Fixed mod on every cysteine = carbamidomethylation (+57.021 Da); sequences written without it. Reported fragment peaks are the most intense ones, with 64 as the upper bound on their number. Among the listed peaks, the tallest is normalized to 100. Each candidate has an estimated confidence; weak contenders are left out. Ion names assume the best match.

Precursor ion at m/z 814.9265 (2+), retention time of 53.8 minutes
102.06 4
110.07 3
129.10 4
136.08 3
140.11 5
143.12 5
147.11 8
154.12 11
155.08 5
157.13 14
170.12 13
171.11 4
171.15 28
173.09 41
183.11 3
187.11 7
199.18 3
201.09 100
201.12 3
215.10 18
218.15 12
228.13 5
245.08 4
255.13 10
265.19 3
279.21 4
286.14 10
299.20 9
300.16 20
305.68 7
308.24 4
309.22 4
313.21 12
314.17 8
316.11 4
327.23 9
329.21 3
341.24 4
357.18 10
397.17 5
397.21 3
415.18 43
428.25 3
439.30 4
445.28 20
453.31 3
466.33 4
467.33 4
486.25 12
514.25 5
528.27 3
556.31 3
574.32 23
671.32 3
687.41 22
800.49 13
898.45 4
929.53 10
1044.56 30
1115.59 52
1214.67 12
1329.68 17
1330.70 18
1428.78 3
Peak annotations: 147.11 [y1 +K], 218.15 [y2 +A], 445.28 [y4 +NL], 574.32 [y5 +E], 687.41 [y6 +L], 800.49 [y7 +L], 929.53 [y8 +E], 1044.56 [y9 +D], 1115.59 [y10 +A], 1214.67 [y11 +V], 1329.68 [y12 +D], 201.09 [b2 +AE], 300.16 [b3 +V], 415.18 [b4 +D], 514.25 [b5 +V], 129.10 [y1-H2O], 201.12 [y2-NH3], 428.25 [y4-NH3], 556.31 [y5-H2O], 397.17 [b4-H2O], 173.09 [a2], 486.25 [a5], 143.12 [internal-VA-CO], 171.11 [internal-VA], 187.11 [internal-VD-CO], 215.10 [internal-VD], 228.13 [internal-NL], 245.08 [internal-DE], 286.14 [internal-DVA], 314.17 [internal-VDV], 316.11 [internal-ADE], 357.18 [internal-LEN], 102.06 [imm(E)]
Likeliest peptide: AEVDVADELLENLAK
How sure: 99%
Monoisotopic mass: 1627.8305 Da
Error: +4.9 ppm
Matched intensity: 73%
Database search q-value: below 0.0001
Measured neutral mass: 1627.838 Da
Residues the ladder does not order: A1-E2, N12-L13

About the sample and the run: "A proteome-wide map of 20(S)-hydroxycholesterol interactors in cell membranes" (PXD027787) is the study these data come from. Sample species: Mus musculus. Sample conditions: strain: NIH3T3; material: cell lysate; extract: biotinylated 20(S)-hydroxycholesterol probe pulldown. Digestion was done with trypsin. Fragment ions were generated by HCD.